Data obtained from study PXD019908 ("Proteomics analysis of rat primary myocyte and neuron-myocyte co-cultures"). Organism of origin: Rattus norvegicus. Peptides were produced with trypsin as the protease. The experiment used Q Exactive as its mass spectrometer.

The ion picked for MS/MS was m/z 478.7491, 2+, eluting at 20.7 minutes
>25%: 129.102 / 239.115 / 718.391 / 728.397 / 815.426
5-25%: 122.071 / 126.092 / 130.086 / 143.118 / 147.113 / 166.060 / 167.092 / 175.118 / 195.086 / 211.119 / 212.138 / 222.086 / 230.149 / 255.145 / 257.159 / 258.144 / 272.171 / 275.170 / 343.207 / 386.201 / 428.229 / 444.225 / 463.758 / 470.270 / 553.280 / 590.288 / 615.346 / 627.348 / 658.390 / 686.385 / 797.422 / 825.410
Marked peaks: y1 +K 147.113 | y2 +Q 275.170 | y4 +WE 590.288 | y5 +K 718.391 | y6^2+ +H 428.229 | b2 +TH 239.115 | b4 +KW 553.280 | y1-H2O 129.102 | y1-NH3 130.086 | y2-H2O 257.159 | y2-NH3 258.144 | y3-H2O 386.201 | a2 211.119 | KWE internal 444.225
Possible peptides:
#1 THKWEQK: 0.99
Modified residues: none
Theoretical neutral mass: 955.4876 Da
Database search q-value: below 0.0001
Organism: Rattus norvegicus
Order taken from the database: none